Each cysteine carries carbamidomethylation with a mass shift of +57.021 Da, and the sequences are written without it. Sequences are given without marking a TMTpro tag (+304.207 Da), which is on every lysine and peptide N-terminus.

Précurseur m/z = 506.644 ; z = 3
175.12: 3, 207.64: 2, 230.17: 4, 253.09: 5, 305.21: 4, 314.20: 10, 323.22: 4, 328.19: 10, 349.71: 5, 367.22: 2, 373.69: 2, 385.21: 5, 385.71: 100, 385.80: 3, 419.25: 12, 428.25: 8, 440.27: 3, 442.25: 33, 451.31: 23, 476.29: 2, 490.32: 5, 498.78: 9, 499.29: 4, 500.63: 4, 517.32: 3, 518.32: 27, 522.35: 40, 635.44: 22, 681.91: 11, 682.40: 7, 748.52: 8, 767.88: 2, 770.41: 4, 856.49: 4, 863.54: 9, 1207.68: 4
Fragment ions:
451.31	y1
522.35	y2
635.44	y3
748.52	y4
863.54	y5
419.25	b1
518.32	b2
328.19	b3^2
385.71	b4^2
442.25	b5^2
253.09	int HD
Proposed sequence: NVHDLLAK
Conf.: very strong, 99%
Modifications: only the fixed ones; Elemental formula: C56[13C]14H118N14[15N]4O18; Theoretical neutral mass: 1516.9223 Da; Intensity explained: 71%; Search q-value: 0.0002; Neutral mass: 1516.910 Da; Residues whose order the peaks leave open: none

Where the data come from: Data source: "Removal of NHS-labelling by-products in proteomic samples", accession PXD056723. The study covers Homo sapiens and Bos taurus. Sample conditions: strain: Expi293; material: cell line tryptic peptides; treatment: Tris quench. Proteins were cut into peptides with trypsin. Spectra were recorded on Orbitrap Ascend using HCD fragmentation.